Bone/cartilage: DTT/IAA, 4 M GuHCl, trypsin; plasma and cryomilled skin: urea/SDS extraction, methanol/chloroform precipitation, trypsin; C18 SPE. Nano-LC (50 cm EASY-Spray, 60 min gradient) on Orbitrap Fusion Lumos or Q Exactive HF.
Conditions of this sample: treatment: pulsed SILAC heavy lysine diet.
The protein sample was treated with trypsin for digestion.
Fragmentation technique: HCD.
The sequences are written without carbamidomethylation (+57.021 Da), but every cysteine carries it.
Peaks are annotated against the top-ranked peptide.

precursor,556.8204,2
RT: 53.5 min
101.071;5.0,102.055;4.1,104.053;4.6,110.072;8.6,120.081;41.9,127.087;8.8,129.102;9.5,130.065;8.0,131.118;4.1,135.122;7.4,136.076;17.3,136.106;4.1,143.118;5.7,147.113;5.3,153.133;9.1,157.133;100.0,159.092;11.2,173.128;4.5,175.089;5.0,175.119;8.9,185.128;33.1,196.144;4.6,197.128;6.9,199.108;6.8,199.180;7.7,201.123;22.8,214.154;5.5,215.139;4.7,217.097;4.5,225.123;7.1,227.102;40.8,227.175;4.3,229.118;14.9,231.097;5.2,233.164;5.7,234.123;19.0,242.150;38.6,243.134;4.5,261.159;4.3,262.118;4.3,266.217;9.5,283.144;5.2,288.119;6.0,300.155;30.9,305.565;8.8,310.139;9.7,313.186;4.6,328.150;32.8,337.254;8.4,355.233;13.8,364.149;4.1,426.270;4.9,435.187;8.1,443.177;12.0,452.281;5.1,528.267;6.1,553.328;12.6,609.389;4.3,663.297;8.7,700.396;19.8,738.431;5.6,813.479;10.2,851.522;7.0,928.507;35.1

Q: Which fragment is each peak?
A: 153.13 -> y1 | 266.22 -> y2 | 337.25 -> y3 | 452.28 -> y4 | 553.33 -> y5 | 700.40 -> y6 | 813.48 -> y7 | 928.51 -> y8 | 185.13 -> b2 | 300.16 -> b3 | 135.12 -> y1-H2O | 136.11 -> y1-NH3 | 157.13 -> a2 | 201.12 -> internal-ID-CO | 229.12 -> internal-ID | 233.16 -> internal-LF-CO | 261.16 -> internal-LF | 288.12 -> internal-TDA | 364.15 -> internal-FTD | 435.19 -> internal-FTDA | 120.08 -> imm(F)

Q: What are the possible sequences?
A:
1) AIDLFTDAIK[Label:13C(6)], 0.99

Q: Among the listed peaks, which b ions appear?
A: b2 and b3.

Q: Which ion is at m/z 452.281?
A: Ion: y4. m/z: 452.281. Corresponds to the last 4 residues (DAIK), charge 1+.

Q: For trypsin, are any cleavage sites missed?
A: The peptide contains none.